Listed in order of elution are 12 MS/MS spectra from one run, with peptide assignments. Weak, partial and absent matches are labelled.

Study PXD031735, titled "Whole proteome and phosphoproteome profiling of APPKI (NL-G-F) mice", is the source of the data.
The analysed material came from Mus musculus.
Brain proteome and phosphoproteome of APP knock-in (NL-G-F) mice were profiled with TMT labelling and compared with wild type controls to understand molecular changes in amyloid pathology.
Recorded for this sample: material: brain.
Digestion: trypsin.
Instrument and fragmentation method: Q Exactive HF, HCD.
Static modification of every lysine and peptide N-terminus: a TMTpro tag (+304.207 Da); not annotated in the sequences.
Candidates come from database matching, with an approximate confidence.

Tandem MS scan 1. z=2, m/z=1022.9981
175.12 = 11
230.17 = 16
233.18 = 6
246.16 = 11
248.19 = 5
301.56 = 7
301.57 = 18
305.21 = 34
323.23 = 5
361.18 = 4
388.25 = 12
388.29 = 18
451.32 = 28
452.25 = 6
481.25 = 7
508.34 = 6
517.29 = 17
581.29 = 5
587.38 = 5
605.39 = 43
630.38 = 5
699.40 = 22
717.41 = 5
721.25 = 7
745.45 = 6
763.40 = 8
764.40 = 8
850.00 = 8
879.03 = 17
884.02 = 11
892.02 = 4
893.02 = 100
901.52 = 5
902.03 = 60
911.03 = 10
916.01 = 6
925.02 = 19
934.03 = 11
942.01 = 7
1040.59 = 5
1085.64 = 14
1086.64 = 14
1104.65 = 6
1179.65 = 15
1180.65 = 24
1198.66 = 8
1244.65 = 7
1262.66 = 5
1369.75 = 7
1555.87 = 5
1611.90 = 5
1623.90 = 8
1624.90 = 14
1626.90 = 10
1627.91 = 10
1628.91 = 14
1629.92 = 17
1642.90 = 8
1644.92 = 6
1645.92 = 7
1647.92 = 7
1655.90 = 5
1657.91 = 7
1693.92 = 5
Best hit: M[Oxidation]ELS[Phospho]PSRAS[Phospho]PGK picked at isotope +1 (strong, 85%)
Chemical formula: C68[13C]14H142N18[15N]4O31P2S
Explained intensity: 25%
Observed mass: 2043.982 Da (M+1 peak)
Ion assignments: 605.39 y(3), 305.21 intact tag, 451.32 y(1), 517.29 b(2)-CH4SO, 1086.64 y(8)-H3PO4 M+1, 1085.64 y(8)-H3PO4, 764.40 b(4)-H3PO4 M+1, 763.40 b(4)-H3PO4, 745.45 y(5)-H3PO4, 452.25 b(1), 508.34 y(2), 587.38 y(3)-H2O, 630.38 b(3)-CH4SO, 581.29 b(2)

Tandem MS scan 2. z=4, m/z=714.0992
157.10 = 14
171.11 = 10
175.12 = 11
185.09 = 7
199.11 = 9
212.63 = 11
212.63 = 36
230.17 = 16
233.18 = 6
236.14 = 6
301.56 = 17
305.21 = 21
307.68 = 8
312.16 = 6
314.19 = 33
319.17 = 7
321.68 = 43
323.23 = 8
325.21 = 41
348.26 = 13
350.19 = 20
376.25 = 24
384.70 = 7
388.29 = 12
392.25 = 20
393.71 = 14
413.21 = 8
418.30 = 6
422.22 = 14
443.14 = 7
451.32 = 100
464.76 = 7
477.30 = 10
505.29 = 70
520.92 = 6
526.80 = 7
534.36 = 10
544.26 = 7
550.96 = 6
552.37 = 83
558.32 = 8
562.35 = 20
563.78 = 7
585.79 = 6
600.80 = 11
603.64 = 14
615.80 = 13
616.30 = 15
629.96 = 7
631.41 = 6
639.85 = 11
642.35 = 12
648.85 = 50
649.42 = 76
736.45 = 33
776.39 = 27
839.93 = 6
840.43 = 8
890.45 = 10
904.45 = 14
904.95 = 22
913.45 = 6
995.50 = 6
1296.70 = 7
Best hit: AEHGSGLTRT[Phospho]PS[Phospho]SEEISPTK picked at isotope +1 (very weak, 35%); or AEHGSGLTRT[Phospho]PSS[Phospho]EEISPTK picked at isotope +1 (very weak, 30%); or AEHGSGLTRT[Phospho]PSSEEIS[Phospho]PTK picked at isotope +1 (very weak, 15%)
Observed mass: 2852.368 Da (M+1 peak)
Ion assignments (top candidate): 451.32 y(1), 552.37 y(2), 649.42 y(3), 505.29 b(2), 648.85 b(10)-H3PO4^2, 321.68 b(3)^2, 325.21 y(3)^2, 736.45 y(4), 376.25 b(1), 305.21 intact tag, 350.19 b(4)^2, 393.71 b(5)^2, 422.22 b(6)^2, 157.10 internal SP-CO, 348.26 a(1), 642.35 b(3), 477.30 a(2), 171.11 internal GL, 534.36 y(2)-H2O, 199.11 internal PT, 413.21 b(6)-H2O^2, 185.09 internal SP, 384.70 b(5)-H2O^2, 1296.70 b(10)-H3PO4, 631.41 y(3)-H2O

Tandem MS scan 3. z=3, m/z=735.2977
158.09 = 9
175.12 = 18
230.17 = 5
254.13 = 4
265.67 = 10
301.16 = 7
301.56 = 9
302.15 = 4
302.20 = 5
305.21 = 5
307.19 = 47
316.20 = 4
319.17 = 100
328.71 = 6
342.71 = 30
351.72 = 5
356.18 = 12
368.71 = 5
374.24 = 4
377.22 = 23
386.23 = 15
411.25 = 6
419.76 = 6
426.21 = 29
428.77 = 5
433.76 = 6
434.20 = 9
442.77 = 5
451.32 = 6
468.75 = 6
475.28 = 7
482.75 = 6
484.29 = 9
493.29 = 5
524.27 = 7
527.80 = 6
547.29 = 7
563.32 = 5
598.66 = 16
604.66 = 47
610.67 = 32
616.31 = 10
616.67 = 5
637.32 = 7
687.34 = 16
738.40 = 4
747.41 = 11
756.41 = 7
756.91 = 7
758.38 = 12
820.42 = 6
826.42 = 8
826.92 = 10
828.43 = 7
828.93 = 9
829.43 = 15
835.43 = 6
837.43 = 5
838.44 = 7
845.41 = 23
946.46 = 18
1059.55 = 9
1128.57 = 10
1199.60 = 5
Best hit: S[Phospho]RT[Phospho]AS[Phospho]LTSAAS[Phospho]IDGSR (strong, 95%)
Chemical formula: C70[13C]7H139N23[15N]2O41P4
Explained intensity: 35%
Observed mass: 2202.871 Da
Ion assignments: 319.17 y(3), 845.41 y(9)-H3PO4, 946.46 y(10)-H3PO4, 175.12 y(1), 687.34 y(7)-H3PO4, 356.18 b(3)-H3PO4^2, 758.38 y(8)-H3PO4, 265.67 b(2)-H3PO4^2, 616.31 y(6)-H3PO4, 434.20 y(4), 158.09 y(1)-NH3, 1059.55 y(11)-H3PO4, 547.29 y(5), 301.16 y(3)-H2O, 305.21 intact tag, 302.15 y(3)-NH3

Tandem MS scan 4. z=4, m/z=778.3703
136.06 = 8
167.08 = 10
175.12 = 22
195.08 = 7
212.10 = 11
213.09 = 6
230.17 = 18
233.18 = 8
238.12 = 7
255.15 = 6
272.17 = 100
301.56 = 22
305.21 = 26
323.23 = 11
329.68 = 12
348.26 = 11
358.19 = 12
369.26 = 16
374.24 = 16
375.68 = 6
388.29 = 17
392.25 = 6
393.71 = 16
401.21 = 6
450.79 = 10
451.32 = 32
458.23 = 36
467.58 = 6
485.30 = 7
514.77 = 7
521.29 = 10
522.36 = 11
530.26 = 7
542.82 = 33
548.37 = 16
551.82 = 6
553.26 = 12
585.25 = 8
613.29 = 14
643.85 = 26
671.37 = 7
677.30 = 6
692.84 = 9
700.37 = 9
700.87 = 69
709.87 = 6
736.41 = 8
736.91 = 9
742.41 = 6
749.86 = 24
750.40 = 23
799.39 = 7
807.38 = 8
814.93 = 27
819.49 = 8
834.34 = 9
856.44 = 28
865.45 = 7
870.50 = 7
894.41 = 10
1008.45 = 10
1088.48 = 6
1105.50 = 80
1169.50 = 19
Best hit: KYSN[Deamidated]SDNVET[Phospho]IPNSGHM[Oxidation]EEPR picked at isotope +1 (moderate, 65%); or KYS[Phospho]NSDNVETIPNSGHM[Oxidation]EEPR picked at isotope +2 (very weak, 10%); or KYSNSDN[Deamidated]VET[Phospho]IPNSGHM[Oxidation]EEPR picked at isotope +1 (very weak, 5%)
Observed mass: 3109.452 Da (M+1 peak)
Ion assignments (top candidate): 272.17 y(2), 1105.50 y(10)-CH4SO, 700.87 b(7)-H2O^2, 542.82 b(4)-H2O^2, 814.93 b(9)-H2O^2, 643.85 b(6)-H2O^2, 305.21 intact tag, 750.40 b(8)-H2O^2, 175.12 y(1), 1169.50 y(10), 369.26 b(1)^2, 613.29 y(5)-CH4SO, 553.26 y(10)-CH4SO^2, 894.41 y(8)-CH4SO, 1008.45 y(9)-CH4SO, 450.79 b(2)^2, 807.38 y(7)-CH4SO, 585.25 y(10)^2, 485.30 b(3)-H2O^2, 530.26 y(4), 865.45 b(10)-H3PO4^2, 255.15 y(2)-NH3, 401.21 y(3), 551.82 b(4)^2, 677.30 y(5), 709.87 b(7)^2

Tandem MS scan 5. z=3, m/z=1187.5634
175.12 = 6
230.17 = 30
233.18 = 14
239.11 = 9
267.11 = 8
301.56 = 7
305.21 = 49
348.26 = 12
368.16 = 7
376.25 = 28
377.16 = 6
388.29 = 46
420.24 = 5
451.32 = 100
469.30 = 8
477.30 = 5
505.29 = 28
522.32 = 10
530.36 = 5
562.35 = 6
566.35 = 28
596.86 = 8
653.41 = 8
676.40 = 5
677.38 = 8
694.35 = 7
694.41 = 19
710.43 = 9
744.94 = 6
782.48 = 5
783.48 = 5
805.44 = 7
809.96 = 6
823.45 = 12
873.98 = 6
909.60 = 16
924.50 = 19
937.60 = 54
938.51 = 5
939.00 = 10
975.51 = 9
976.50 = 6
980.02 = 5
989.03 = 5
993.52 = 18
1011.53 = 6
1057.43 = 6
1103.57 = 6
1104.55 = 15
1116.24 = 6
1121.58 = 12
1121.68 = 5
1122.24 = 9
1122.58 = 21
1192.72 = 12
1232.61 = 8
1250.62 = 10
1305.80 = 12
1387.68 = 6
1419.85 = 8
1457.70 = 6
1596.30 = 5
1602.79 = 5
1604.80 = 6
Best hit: AEKPSALNS[Phospho]EEETHEQS[Phospho]TEQDK picked at isotope +1 (strong, 95%)
Chemical formula: C124[13C]21H236N32[15N]6O60P2
Explained intensity: 72%
Observed mass: 3559.668 Da (M+1 peak)
Ion assignments: 451.32 y(1), 937.60 b(3), 305.21 intact tag, 566.35 y(2), 505.29 b(2), 376.25 b(1), 1122.58 y(7)-H3PO4 M+1, 694.41 y(3), 924.50 y(5), 993.52 y(6)-H3PO4, 909.60 a(3), 1121.58 y(7)-H3PO4, 348.26 a(1), 823.45 y(4), 1305.80 b(7), 1192.72 b(6), 1250.62 y(8)-H3PO4, 939.00 b(12)-H3PO4^2 M+1, 239.11 internal TH, 710.43 b(8)^2, 653.41 b(7)^2, 469.30 b(3)^2, 1419.85 b(8), 677.38 y(3)-NH3, 596.86 b(6)^2, 267.11 internal HE, 368.16 internal ETH, 805.44 y(4)-H2O, 694.35 y(9)-H3PO4^2, 1387.68 y(9)-H3PO4, 562.35 internal EK, 744.94 b(9)-H3PO4^2, 873.98 b(11)-H3PO4^2, 938.51 b(12)-H3PO4^2, 477.30 a(2), 989.03 b(13)-H3PO4^2, 676.40 y(3)-H2O, 1121.68 b(5), 530.36 internal KP

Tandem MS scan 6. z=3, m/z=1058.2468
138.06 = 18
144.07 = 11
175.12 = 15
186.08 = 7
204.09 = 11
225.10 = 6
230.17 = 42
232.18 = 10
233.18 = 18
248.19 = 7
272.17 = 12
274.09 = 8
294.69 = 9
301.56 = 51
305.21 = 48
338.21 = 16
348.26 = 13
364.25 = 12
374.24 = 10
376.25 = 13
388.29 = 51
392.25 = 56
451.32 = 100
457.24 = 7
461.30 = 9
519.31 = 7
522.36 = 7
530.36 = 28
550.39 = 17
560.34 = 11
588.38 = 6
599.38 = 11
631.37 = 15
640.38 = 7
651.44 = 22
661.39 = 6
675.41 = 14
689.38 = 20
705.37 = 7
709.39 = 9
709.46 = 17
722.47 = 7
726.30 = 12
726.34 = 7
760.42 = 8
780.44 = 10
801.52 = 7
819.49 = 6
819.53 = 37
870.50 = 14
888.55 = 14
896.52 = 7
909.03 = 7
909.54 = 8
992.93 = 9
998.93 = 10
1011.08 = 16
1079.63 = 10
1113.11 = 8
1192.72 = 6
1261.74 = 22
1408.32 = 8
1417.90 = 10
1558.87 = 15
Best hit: SPAEAKS[Phospho]PAEPKS[Phospho]PATVK picked at isotope +1 (very strong, 98%)
Chemical formula: C110[13C]28H233N25[15N]8O45P2
Explained intensity: 45%
Observed mass: 3171.719 Da (M+1 peak)
Ion assignments: 451.32 y(1), 392.25 b(1), 305.21 intact tag, 819.53 y(5), 1261.74 b(7)-H3PO4, 651.44 y(3), 689.38 b(4), 709.46 y(8)-H3PO4^2, 550.39 y(2), 631.37 b(7)-H3PO4^2, 1558.87 b(10)-H3PO4, 888.55 y(6)-H3PO4, 364.25 a(1), 560.34 b(3), 1417.90 y(8)-H3PO4, 461.30 a(2), 760.42 b(5), 722.47 y(4), 801.52 y(5)-H2O, 1192.72 b(6), 661.39 a(4)

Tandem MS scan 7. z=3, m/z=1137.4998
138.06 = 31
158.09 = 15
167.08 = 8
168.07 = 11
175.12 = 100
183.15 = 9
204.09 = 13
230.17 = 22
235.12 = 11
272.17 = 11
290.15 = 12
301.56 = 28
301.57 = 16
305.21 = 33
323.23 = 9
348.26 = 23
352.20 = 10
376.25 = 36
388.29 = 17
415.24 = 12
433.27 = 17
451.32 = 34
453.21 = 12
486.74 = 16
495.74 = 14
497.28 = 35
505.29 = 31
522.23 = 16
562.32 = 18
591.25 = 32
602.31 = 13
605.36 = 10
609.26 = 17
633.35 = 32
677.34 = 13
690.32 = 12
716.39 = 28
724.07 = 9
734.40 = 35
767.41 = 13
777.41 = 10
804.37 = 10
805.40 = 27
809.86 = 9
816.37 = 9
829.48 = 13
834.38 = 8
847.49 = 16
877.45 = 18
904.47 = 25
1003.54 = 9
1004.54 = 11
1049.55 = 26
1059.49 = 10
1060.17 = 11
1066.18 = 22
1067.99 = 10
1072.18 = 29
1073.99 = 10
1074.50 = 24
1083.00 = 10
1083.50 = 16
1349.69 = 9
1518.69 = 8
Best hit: AEGATLS[Phospho]NATGAVESTSQAGDRGSVSS[Phospho]YDR picked at isotope +2 (very weak, 35%); or AEGATLSNATGAVESTS[Phospho]QAGDRGSVSS[Phospho]YDR picked at isotope +2 (very weak, 15%); or AEGATLSNAT[Phospho]GAVESTSQAGDRGSVSS[Phospho]YDR picked at isotope +2 (very weak, 10%); or AEGATLSNATGAVES[Phospho]TSQAGDRGSVSS[Phospho]YDR picked at isotope +2 (very weak, 10%)
Observed mass: 3409.478 Da (M+2 peak)
Ion assignments (top candidate): 175.12 y(1), 376.25 b(1), 734.40 b(5), 305.21 intact tag, 633.35 b(4), 505.29 b(2), 716.39 b(5)-H2O, 348.26 a(1), 562.32 b(3), 609.26 y(5)-H3PO4, 522.23 y(4)-H3PO4, 847.49 b(6), 158.09 y(1)-NH3, 829.48 b(6)-H2O, 690.32 y(13)-H3PO4^2, 453.21 y(3), 290.15 y(2), 605.36 a(4)

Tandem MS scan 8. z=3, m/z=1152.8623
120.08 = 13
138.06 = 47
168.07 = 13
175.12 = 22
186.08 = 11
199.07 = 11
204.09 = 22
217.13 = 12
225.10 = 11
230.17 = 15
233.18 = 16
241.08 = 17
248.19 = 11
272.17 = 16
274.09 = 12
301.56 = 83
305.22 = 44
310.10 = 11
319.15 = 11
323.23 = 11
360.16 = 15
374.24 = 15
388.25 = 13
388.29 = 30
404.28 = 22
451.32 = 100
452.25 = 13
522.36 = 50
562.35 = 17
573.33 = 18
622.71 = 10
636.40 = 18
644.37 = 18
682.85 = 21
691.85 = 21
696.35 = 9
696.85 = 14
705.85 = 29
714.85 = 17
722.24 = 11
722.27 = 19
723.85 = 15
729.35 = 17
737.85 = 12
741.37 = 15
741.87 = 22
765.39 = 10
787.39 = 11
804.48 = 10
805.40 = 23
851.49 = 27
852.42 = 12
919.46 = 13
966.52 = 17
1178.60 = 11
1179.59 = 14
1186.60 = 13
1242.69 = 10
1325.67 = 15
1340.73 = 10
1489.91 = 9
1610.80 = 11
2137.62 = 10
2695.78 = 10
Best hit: M[Oxidation]GQAGST[Phospho]ISN[Deamidated]SHAQPFDFPDDSQNAK picked at isotope +1 (strong, 85%)
Chemical formula: C131[13C]14H222N35[15N]4O54PS
Explained intensity: 33%
Observed mass: 3455.565 Da (M+1 peak)
Ion assignments: 451.32 y(1), 522.36 y(2), 305.22 intact tag, 851.49 y(5), 573.33 b(3)-CH4SO, 644.37 b(4)-CH4SO, 636.40 y(3), 966.52 y(6), 360.16 internal PFD, 1325.67 y(9), 452.25 b(1), 120.08 F immonium, 737.85 b(12)-H3PO4^2, 852.42 b(6), 1178.60 y(8), 765.39 b(5)

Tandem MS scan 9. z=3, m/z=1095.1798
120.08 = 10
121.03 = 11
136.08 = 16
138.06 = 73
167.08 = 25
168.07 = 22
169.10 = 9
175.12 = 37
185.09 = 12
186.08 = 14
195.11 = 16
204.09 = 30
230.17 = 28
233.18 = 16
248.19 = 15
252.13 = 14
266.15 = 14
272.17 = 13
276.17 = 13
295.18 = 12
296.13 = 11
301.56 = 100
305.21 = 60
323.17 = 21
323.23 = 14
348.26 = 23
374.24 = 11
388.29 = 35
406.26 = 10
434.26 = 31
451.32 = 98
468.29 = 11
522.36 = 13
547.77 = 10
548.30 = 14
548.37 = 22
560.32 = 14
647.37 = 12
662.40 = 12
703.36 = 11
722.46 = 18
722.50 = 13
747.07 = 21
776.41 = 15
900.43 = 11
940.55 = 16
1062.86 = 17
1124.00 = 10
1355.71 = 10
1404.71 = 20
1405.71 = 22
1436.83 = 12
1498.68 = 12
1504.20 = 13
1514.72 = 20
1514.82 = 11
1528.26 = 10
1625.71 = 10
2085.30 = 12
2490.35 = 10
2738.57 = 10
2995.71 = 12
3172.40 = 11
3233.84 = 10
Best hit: ENVEY[Phospho]IEREESDGEYDEFGRK picked at isotope +2 (weak, 60%); or ENVEYIEREES[Phospho]DGEYDEFGRK picked at isotope +2 (very weak, 30%)
Observed mass: 3282.518 Da (M+2 peak)
Ion assignments (top candidate): 451.32 y(1), 305.21 intact tag, 434.26 b(1), 1405.71 y(9) M+1, 1404.71 y(9), 136.08 Y immonium, 940.55 y(5), 776.41 b(4), 548.30 b(2), 647.37 b(3), 406.26 y(4)^2, 120.08 F immonium

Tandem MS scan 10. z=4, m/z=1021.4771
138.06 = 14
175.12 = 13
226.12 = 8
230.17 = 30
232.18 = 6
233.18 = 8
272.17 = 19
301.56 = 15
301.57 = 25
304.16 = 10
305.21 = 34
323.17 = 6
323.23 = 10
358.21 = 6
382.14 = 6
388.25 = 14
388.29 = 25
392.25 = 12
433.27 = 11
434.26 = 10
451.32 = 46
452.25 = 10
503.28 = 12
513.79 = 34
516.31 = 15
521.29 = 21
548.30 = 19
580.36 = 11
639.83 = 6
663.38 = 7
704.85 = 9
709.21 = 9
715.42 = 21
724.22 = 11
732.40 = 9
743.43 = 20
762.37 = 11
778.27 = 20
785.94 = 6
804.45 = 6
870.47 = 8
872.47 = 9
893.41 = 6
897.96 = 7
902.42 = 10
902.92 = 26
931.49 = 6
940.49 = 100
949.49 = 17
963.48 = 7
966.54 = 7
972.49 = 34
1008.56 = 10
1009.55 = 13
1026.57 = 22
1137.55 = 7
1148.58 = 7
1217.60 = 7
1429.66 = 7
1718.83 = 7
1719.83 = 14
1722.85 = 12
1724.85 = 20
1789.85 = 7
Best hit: SSS[Phospho]PTSHWKPLAPDPS[Phospho]DDEHDPVDSISRPR picked at isotope +2 (weak, 50%); or SS[Phospho]SPTSHWKPLAPDPS[Phospho]DDEHDPVDSISRPR picked at isotope +2 (very weak, 10%); or SSS[Phospho]PTS[Phospho]HWKPLAPDPSDDEHDPVDSISRPR picked at isotope +2 (very weak, 10%)
Observed mass: 4081.879 Da (M+2 peak)
Ion assignments (top candidate): 940.49 b(11)-NH3^2, 513.79 y(9)^2, 305.21 intact tag, 902.92 y(16)-H3PO4^2 M+1, 1026.57 y(9), 715.42 y(6), 272.17 y(2), 548.30 b(3)-H3PO4, 175.12 y(1), 1009.55 y(9)-NH3, 392.25 b(1), 902.42 y(16)-H3PO4^2, 1008.56 y(9)-H2O, 639.83 y(11)^2, 358.21 y(6)^2, 382.14 internal DEH

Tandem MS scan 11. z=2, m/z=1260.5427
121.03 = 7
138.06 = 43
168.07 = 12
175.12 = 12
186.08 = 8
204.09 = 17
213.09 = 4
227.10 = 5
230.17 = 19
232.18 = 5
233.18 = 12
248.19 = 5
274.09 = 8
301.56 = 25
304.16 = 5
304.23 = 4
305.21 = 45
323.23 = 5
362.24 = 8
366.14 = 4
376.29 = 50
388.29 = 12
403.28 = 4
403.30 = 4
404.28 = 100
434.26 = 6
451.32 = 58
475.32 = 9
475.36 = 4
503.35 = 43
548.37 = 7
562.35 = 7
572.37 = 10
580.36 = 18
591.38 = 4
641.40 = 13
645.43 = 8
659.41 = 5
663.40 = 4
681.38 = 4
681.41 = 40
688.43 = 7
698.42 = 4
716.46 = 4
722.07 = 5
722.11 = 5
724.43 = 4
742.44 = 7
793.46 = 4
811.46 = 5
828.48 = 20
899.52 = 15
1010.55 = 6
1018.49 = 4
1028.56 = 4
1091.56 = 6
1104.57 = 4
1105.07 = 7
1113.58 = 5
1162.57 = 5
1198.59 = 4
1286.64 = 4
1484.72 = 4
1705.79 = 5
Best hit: VVS[Phospho]ST[Phospho]S[Phospho]EEEEAFTEK (moderate, 65%); or VVSS[Phospho]T[Phospho]S[Phospho]EEEEAFTEK (very weak, 30%)
Observed mass: 2519.071 Da
Ion assignments (top candidate): 404.28 b(1), 451.32 y(1), 376.29 a(1), 305.21 intact tag, 503.35 b(2), 681.41 y(3), 828.48 y(4), 580.36 y(2), 899.52 y(5), 572.37 b(3)-H3PO4, 562.35 y(2)-H2O, 1010.55 y(6)-H2O, 659.41 b(4)-H3PO4, 475.36 a(2), 1286.64 y(8), 1028.56 y(6), 1484.72 y(10)-H3PO4, 663.40 y(3)-H2O

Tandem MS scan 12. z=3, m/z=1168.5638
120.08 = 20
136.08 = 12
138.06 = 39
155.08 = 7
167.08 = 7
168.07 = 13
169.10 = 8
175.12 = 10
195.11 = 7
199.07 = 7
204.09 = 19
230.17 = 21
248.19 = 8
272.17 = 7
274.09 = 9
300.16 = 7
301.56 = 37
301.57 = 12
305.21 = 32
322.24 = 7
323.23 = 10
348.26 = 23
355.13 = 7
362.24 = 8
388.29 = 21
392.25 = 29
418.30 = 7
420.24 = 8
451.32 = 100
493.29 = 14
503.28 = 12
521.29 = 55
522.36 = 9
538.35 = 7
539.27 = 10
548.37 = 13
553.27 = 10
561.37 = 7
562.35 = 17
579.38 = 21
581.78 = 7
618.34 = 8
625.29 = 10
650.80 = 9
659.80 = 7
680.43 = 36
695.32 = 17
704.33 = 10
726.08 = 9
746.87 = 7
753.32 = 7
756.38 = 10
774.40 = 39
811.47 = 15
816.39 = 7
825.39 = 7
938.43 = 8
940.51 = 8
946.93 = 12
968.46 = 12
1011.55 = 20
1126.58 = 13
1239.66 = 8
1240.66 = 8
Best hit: SEPSS[Phospho]PDHGSSAIEQDLAALDAEMTQK picked at isotope +1 (moderate, 65%); or SEPS[Phospho]SPDHGSSAIEQDLAALDAEMTQK picked at isotope +1 (very weak, 20%)
Observed mass: 3502.670 Da (M+1 peak)
Ion assignments (top candidate): 451.32 y(1), 521.29 b(2), 774.40 b(5)-H3PO4, 680.43 y(3), 305.21 intact tag, 392.25 b(1), 579.38 y(2), 1011.55 y(6), 562.35 y(2)-NH3, 811.47 y(4), 493.29 a(2), 1126.58 y(7), 503.28 b(2)-H2O, 1240.66 y(8) M+1, 618.34 b(3), 940.51 y(5), 1239.66 y(8), 753.32 b(12)-H2O^2, 300.16 internal DLA, 561.37 y(2)-H2O